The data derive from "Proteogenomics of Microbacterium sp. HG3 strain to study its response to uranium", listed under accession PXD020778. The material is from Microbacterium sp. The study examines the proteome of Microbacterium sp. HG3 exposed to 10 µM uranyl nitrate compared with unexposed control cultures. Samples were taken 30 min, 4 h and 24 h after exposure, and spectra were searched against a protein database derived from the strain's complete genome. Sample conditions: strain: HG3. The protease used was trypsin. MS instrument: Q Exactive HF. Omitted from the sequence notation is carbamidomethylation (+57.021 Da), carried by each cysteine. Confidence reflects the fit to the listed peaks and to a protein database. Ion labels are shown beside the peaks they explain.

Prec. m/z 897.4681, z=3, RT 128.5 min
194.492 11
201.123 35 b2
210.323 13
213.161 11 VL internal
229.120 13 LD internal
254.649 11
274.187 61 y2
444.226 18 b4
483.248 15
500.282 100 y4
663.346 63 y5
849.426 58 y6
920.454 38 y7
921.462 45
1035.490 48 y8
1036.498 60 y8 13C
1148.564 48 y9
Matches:
1. TVWGIGLTTIAGDGTVLDAWYPEVR (confidence 0.90)
Elemental formula: C124H188N30O37
Precursor error: +2.7 ppm
Intensity explained: 85%
Backbone bonds with an ion: 9 of 24
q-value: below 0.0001
Measured neutral mass: 2689.382 Da
Residues whose order the peaks leave open: T1-V2, W3-G4, I5-V16, P22-E23, V24-R25